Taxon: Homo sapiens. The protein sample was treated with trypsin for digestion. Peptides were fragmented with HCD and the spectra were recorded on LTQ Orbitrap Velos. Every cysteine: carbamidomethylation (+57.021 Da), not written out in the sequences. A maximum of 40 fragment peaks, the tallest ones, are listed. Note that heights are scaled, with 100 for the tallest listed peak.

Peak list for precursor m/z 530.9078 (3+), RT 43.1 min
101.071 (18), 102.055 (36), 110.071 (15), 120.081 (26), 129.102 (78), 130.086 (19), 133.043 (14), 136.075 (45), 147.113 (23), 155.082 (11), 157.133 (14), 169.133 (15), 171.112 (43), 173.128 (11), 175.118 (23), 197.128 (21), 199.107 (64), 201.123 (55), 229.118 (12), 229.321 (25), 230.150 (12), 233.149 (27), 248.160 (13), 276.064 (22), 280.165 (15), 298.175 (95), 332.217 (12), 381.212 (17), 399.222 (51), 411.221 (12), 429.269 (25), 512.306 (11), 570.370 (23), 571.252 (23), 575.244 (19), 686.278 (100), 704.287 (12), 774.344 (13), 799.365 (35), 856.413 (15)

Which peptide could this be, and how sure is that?
* QGKYDEAIDCYTK (very high)

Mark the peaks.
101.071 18 a1
102.055 36 E immonium
110.071 15 unknown
120.081 26 unknown
129.102 78 y1-H2O
130.086 19 y1-NH3
133.043 14 C(cam) immonium
136.075 45 Y immonium
147.113 23 y1
155.082 11 unknown
157.133 14 unknown
169.133 15 unknown
171.112 43 unknown
173.128 11 unknown
175.118 23 unknown
197.128 21 unknown
199.107 64 unknown
201.123 55 unknown
229.118 12 unknown
229.321 25 unknown
230.150 12 y2-H2O
233.149 27 unknown
248.160 13 y2
276.064 22 unknown
280.165 15 unknown
298.175 95 unknown
332.217 12 unknown
381.212 17 unknown
399.222 51 unknown
411.221 12 y3
429.269 25 unknown
512.306 11 unknown
570.370 23 unknown
571.252 23 y4
575.244 19 b5-NH3
686.278 100 y5
704.287 12 b6-NH3
774.344 13 b7-H2O
799.365 35 y6
856.413 15 unknown

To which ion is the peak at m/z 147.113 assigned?
That's y1 at m/z 147.113, in other words the last residue (K), charge 1+.

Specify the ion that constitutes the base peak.
Ion: y5. m/z: 686.278. Corresponds to the last 5 residues (DCYTK), charge 1+.